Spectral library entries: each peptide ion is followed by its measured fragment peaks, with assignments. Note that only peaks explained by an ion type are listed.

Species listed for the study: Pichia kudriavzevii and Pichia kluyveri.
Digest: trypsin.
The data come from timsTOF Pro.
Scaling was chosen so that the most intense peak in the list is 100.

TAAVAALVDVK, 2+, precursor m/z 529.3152
242.151 2 internal-AAV
244.127 12 b3
246.181 3 y2
256.164 3 internal-AAL
343.197 4 b4
355.236 4 internal-VAAL
460.278 7 y4
520.812 3 prec-NH3^2
573.365 18 y5
644.399 36 y6
715.438 100 y7
814.507 33 y8
885.541 69 y9
956.583 6 y10
Assignment confidence: secure

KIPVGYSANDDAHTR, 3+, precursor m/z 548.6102
242.191 17 b2
413.227 36 y3
438.311 15 b4
468.217 76 y13^3
485.209 14 y9-NH3^2
575.286 18 internal-PVGYSA
603.759 44 y11^2
653.302 32 y12^2
692.814 22 y13-H2O^2
701.821 100 y13^2
828.357 20 y7
899.403 37 y8
986.434 87 y9
1206.518 63 y11
1305.568 14 y12
Assignment confidence: secure